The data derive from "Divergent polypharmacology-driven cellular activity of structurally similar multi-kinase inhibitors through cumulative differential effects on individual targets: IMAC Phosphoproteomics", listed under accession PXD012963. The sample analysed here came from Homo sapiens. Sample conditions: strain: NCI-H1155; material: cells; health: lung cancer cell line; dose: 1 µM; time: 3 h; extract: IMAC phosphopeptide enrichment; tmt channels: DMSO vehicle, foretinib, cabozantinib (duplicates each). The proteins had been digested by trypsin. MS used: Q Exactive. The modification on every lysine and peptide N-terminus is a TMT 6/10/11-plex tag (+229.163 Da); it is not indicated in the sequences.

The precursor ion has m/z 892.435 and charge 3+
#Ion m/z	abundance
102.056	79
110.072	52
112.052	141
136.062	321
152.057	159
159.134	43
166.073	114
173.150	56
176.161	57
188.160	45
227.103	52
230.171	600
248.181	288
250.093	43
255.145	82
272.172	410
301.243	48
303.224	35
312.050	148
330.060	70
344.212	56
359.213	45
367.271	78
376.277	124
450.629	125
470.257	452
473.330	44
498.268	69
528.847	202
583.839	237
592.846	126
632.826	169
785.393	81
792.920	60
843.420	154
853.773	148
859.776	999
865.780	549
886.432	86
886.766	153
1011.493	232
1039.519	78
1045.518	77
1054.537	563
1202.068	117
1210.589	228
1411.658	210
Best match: NGS(+79.97)PNKQPSSEPEWTPEPR - 90%
Matched intensity: 55%; Backbone bonds with an ion: 7 of 18; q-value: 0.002; Protein: Protein PRRC2B (PRRC2B, Q5JSZ5); Taxon: Homo sapiens; Order not shown by the fragments: G2-S3, P4-Q7, P8-E11, P12-E13, W14-T15, P16-E17, P18-R19
Identified fragments:
m/z 102.056: imm(E)
m/z 227.103: internal EP
m/z 230.171: intact tag
m/z 255.145: y2-NH3
m/z 272.172: y2
m/z 344.212: b1
m/z 470.257: b3-H3PO4
m/z 498.268: y4
m/z 583.839: b7-H3PO4++
m/z 632.826: b7++
m/z 785.393: y6
m/z 859.776: parent-H3PO4+++
m/z 886.432: parent-H2O+++
m/z 886.766: parent-NH3+++
m/z 1011.493: y8
m/z 1054.537: y16++
m/z 1411.658: y12